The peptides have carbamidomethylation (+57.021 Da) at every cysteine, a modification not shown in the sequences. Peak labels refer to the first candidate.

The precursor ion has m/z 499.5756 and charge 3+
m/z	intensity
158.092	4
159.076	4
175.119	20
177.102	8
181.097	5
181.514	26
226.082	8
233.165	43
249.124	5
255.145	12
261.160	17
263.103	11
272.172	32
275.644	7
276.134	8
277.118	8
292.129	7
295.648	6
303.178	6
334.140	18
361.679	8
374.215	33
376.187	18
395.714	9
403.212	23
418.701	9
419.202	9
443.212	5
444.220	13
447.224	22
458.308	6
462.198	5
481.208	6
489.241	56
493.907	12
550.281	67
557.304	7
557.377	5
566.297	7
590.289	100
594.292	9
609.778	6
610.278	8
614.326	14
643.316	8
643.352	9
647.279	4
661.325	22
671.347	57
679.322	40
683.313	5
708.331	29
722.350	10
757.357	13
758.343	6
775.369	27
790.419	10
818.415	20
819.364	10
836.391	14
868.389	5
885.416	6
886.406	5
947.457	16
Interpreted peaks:
  590.289 y5
  489.241 y4
  233.165 a2
  374.215 y3
  775.369 y7
  661.325 y6
  447.224 b4
  175.119 y1
  376.187 b3
  334.140 internal FDA
  261.160 b2
  836.391 b7
  757.357 y7-H2O
  263.103 internal FD
  819.364 b7-NH3
  722.350 b6
  594.292 b5
  643.316 y6-H2O
  276.134 internal FQ
  610.278 y11-H2O(2+) isotope
  566.297 a5
  609.778 y11-H2O(2+)
  295.648 y5(2+)
  758.343 y7-NH3
  885.416 y8-H2O
  481.208 internal FDAF
  303.178 y2
  886.406 y8-NH3
  443.212 y8-H2O(2+)
  683.313 y12-H2O(2+)
  462.198 internal DAFQ
  158.092 y1-NH3
Sequences that fit: {"IFDAFQNATDAQR": 0.99}
Formula: C65H97N19O22 | Explained intensity: 52% | Bond coverage: 11 of 12 | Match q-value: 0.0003 | From protein: Mitogen-activated protein kinase (CHLRE_13g607300v5, A0A2K3D1L5) | Position in protein: 45-57 | Protein's organism: Chlamydomonas reinhardtii | Measured neutral mass: 1495.705 Da

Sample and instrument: Source species: Chlamydomonas reinhardtii. Deciliated cilia cross-linked in situ with 1 mM DSSO, acetone precipitated, reduced, alkylated, digested with trypsin/LysC, C18 desalted, fractionated by Superdex 30 size exclusion chromatography; Orbitrap Eclipse LC-MS with FAIMS at several compensation voltages. Conditions of this sample: strain: CC-4422 (dhc1b-3, mt+); genotype: dhc1b-3 temperature-sensitive dynein-2 heavy chain mutant; material: cilia; treatment: 34 °C for 10 hours, in situ DSSO cross-linking; medium: Tris-acetate-phosphate (TAP); extract: DSSO cross-linked peptides, size exclusion chromatography fraction; fraction: SEC B12. The proteins had been digested by trypsin. Source instrument: Orbitrap Eclipse.